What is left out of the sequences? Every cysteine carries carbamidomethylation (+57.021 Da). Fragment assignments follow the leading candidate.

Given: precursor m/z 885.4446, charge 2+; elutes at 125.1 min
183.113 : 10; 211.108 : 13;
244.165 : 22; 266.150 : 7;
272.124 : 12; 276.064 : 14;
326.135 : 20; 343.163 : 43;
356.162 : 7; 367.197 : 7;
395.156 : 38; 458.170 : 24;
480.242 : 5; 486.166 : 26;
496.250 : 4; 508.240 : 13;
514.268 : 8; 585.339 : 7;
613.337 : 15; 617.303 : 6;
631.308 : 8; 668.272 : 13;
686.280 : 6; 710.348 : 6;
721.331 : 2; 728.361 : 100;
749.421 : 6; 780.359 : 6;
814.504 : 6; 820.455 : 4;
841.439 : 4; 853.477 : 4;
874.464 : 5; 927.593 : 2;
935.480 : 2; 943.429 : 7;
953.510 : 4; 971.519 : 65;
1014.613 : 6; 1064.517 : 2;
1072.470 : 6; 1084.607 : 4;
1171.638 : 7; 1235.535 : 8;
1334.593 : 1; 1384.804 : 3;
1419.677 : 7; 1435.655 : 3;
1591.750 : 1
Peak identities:
- 244.165: y2
- 874.464: y8
- 971.519: y9
- 1084.607: y10
- 1171.638: y11
- 211.108: b2
- 326.135: b3
- 486.166: b4
- 686.280: b6
- 1064.517: b10
- 953.510: y9-H2O
- 668.272: b6-H2O
- 183.113: a2
- 458.170: a4
- 266.150: PPA internal
- 367.197: PPAT internal
- 514.268: PPATF internal
- 613.337: PPATFV internal
- 631.308: PATFVD internal
Suggested sequence: (pyro)-QVDCLSLPPATFVDPK
Match probability: 0.99
Mods: cyclisation to pyroglutamate on the N-terminus
Backbone bonds with an ion: 9 of 15
Measured neutral mass: 1768.875 Da
Residues whose order the peaks leave open: Q1-V2, P9-A10, T11-D14, P15-K16

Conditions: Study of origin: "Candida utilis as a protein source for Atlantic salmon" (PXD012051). The origin of the sample is Salmo salar. Atlantic salmon were fed a fishmeal control diet or diets with soybean meal and/or Candida utilis yeast to study distal intestine responses and plasma proteome changes. Plasma from four fish per diet (fishmeal, soybean meal, soybean meal plus 200 g/kg C. utilis, fishmeal plus 200 g/kg C. utilis) was sampled after 30 days of feeding and analysed by label-free proteomics. Sample details: material: blood plasma. Peptides were produced with trypsin as the protease. Tandem mass spectra were obtained on Q Exactive.